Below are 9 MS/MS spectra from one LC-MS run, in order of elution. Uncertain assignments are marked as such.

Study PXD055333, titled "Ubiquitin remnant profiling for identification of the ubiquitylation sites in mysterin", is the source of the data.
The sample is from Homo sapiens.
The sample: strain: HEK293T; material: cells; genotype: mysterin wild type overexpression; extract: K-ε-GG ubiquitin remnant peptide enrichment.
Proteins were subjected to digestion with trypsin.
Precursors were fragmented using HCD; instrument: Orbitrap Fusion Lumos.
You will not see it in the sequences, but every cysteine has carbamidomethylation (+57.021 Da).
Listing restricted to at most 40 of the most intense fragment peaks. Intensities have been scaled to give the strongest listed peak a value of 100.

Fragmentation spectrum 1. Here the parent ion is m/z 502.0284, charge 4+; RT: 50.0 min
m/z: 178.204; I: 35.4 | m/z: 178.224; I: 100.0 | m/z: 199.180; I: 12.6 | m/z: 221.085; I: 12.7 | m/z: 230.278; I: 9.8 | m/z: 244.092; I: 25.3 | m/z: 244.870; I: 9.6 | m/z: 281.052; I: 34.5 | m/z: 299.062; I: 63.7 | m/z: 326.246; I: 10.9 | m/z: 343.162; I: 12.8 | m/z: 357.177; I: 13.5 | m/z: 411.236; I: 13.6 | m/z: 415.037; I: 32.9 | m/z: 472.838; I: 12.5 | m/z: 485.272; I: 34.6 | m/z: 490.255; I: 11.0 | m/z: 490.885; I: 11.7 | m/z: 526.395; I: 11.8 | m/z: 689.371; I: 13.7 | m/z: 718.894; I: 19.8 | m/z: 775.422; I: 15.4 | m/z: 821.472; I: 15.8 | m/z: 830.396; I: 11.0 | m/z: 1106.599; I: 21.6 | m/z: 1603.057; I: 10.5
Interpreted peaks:
343.162: b3
485.272: y5
718.894: y14(2+)
775.422: y15(2+)
1106.599: y11
Proposed peptide: VDQIIMAKPAGGPK(+114.04)PPSGK 85%

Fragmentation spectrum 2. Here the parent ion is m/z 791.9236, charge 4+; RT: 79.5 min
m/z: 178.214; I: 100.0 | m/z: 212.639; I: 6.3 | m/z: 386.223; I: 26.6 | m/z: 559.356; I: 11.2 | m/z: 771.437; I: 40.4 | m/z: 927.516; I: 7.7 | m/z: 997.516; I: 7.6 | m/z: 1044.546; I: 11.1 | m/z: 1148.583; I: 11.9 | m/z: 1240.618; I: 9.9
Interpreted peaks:
386.223: b7(2+)
559.356: y5
771.437: b7
927.516: y9
997.516: b28(3+)
Proposed peptide: SGK(+114.04)LVTAVSNNTIQVHTFPEGVPDGILTR 60%

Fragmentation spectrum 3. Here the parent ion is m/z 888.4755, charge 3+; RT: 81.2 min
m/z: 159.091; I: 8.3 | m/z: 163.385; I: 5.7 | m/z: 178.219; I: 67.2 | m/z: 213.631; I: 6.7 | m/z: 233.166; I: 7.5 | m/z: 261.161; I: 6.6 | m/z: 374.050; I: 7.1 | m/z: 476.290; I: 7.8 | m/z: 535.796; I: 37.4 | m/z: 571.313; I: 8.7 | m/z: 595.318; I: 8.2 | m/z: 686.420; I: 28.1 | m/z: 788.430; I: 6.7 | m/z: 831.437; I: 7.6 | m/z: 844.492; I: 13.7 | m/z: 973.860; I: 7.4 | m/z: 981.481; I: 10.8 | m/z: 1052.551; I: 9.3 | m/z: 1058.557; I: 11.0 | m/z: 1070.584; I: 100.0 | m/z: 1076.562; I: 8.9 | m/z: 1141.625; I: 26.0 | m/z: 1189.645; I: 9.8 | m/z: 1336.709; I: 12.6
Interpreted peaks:
159.091: imm. W
233.166: internal FI-CO
261.161: internal FI
535.796: y9(2+)
571.313: y10(2+)
686.420: y5
844.492: y7
1058.557: b9-H2O
1070.584: y9
1076.562: b9
1141.625: y10
1189.645: b10
1336.709: b11
Proposed peptide: ESKKEDLVFIFWAPESAPLK(+114.04)SK 90%

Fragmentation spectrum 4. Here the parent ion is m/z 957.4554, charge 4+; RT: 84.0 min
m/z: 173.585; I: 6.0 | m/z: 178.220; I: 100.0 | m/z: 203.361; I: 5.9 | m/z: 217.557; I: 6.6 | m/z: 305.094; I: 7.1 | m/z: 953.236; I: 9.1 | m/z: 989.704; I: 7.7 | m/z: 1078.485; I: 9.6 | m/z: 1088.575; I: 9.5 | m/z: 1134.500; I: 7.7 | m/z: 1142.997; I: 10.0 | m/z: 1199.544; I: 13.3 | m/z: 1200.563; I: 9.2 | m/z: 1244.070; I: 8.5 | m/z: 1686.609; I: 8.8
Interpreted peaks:
1078.485: y18(2+)
1088.575: y9
1134.500: y19-NH3(2+)
1142.997: y19(2+)
1199.544: y20(2+)
Proposed peptide: VM(+15.99)ETK(+114.04)PDKAVSIIECDMNVDFDAPLGYKEPER 30% or VM(+15.99)ETKPDK(+114.04)AVSIIECDMNVDFDAPLGYKEPER 30%
These differ only in where the modification sits.

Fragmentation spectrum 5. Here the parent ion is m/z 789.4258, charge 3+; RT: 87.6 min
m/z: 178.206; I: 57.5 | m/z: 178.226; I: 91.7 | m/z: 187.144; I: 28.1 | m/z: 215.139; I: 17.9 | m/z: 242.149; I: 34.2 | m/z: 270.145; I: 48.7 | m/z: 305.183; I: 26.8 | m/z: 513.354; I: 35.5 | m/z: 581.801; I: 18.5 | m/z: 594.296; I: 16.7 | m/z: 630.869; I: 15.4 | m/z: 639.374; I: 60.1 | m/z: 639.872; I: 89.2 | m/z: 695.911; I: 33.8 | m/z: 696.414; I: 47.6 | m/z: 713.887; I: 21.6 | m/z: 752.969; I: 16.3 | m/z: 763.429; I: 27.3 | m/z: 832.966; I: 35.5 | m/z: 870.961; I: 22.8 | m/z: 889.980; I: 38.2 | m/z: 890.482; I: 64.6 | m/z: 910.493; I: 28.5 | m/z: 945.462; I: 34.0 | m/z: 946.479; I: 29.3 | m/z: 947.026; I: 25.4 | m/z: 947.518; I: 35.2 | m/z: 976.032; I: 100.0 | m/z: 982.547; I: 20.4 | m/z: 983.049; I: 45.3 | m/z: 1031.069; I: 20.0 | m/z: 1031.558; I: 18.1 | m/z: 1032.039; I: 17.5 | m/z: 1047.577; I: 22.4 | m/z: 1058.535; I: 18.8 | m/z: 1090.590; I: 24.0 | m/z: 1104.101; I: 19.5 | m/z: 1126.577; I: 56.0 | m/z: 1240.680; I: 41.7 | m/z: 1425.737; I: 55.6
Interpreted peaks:
270.145: b3-H2O
763.429: y7
870.961: y15(2+)
910.493: y8
976.032: y17(2+)
1031.069: y18-H2O(2+)
1031.558: y18-NH3(2+)
1126.577: y10
1240.680: b11
1425.737: y12
Proposed peptide: SSLQPITTLGK(+114.04)SEFGEVFLAK 90%

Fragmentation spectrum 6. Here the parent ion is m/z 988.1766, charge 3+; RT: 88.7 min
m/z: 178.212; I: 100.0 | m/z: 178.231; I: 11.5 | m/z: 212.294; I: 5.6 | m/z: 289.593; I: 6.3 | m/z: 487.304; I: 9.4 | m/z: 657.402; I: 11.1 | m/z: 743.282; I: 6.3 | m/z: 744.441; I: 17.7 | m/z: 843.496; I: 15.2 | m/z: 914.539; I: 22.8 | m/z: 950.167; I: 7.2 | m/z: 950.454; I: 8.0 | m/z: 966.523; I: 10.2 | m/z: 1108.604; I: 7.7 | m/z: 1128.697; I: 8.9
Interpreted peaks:
487.304: y5
657.402: y7
744.441: y8
843.496: y9
914.539: y10
Proposed peptide: NSTECTLILTEGDSAK(+114.04)TLAVSGLGVVGR 60%

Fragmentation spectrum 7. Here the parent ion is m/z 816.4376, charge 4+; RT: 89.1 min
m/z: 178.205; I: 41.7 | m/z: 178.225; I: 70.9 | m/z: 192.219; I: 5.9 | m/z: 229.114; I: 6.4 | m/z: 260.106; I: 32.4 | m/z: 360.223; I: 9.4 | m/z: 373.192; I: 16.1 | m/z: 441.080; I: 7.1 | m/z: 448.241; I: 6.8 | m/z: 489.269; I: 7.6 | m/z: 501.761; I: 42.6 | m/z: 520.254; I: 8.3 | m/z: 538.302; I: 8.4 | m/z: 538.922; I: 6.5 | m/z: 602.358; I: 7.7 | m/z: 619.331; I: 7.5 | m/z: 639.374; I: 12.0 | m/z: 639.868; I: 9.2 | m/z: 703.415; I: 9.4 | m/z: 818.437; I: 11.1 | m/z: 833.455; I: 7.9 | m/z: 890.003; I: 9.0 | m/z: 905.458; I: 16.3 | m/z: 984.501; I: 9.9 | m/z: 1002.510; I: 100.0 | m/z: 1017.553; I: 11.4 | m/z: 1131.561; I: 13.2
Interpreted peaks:
260.106: internal MQ
360.223: y3
373.192: internal MQI
489.269: y4
501.761: y9(2+)
538.302: b10(2+)
602.358: y5
818.437: y7
905.458: y8
984.501: y9-H2O
1002.510: y9
1131.561: y10
Proposed peptide: GGMQIFVKTLTGK(+114.04)TITLEVEPSDTIENVK 60% or GGMQIFVK(+114.04)TLTGKTITLEVEPSDTIENVK 30%
These differ only in where the modification sits.

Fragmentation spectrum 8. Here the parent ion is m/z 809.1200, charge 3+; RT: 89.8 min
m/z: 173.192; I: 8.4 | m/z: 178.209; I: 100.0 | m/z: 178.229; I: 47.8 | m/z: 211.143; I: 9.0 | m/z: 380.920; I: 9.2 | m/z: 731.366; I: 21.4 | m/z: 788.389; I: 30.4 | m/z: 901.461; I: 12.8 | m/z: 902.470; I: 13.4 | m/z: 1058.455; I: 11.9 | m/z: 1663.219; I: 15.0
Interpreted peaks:
731.366: y7
788.389: y8
901.461: y9
902.470: y9 iso1
Proposed peptide: VSPLTPK(+114.04)LFNSLLLGPTASNNK 60%

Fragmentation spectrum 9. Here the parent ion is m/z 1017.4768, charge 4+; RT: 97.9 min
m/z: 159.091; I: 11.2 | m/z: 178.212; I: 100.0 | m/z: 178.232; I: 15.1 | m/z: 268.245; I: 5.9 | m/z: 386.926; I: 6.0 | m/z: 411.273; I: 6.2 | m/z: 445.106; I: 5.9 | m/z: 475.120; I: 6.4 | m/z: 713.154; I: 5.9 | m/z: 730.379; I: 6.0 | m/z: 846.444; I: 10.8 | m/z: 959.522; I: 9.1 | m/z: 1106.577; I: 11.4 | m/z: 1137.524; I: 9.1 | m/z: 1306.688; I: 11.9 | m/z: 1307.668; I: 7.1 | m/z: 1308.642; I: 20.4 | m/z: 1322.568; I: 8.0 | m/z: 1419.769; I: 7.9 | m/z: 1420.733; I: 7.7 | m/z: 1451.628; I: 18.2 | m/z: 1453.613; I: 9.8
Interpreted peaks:
159.091: imm. W
846.444: y7
959.522: y8
1106.577: y9
1306.688: y11
1308.642: y22(2+)
1322.568: b11
1419.769: y12
1451.628: b12
Proposed peptide: WKGFTDADNTWEPEENLDCPELIEAFLNSQK(+114.04)AGK 60%